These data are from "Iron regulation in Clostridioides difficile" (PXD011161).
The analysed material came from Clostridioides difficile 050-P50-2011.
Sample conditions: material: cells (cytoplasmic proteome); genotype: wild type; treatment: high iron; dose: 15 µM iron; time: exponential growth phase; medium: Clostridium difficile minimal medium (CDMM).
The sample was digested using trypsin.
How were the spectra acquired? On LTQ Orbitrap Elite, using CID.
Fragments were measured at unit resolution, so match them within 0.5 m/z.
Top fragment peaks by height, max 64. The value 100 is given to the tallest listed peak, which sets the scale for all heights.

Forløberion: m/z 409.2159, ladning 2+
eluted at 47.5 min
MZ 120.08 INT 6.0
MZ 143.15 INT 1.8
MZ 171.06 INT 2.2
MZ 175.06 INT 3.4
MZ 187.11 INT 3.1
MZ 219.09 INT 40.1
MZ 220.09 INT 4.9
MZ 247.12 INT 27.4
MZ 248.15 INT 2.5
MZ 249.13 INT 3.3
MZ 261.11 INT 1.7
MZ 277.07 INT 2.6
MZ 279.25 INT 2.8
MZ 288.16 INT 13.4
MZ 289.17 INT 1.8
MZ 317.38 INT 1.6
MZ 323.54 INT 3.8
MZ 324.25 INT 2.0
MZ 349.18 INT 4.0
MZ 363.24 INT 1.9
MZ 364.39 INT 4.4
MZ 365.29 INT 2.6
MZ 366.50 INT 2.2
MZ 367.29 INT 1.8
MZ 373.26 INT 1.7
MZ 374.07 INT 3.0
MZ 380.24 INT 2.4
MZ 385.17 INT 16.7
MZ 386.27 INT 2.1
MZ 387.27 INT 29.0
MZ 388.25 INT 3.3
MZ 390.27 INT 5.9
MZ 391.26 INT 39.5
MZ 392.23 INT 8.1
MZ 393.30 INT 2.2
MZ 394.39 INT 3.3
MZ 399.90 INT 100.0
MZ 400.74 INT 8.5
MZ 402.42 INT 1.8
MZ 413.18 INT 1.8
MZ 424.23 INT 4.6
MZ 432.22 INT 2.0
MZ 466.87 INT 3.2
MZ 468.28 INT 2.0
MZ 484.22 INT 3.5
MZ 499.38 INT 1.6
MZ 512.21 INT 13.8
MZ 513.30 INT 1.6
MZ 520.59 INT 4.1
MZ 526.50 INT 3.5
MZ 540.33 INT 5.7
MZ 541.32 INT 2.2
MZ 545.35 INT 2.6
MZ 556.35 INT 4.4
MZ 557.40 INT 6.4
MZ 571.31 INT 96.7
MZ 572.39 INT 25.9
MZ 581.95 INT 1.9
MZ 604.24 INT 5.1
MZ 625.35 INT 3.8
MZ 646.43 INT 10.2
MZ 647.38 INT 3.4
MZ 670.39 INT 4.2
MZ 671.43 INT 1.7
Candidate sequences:
1. FVFYGGK [0.98]
PTMs: none
Molecular formula: C42H56N8O9
Monoisotopic mass: 816.4170 Da
Intensity explained: 53%
Bond coverage: 4 of 6
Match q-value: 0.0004
Fragment matches:
399.90 prec-H2O(2+)
571.31 y5
219.09 a2
247.12 b2
572.39 y5 isotope
557.40 b4
424.23 y4
670.39 y6
187.11 y2-NH3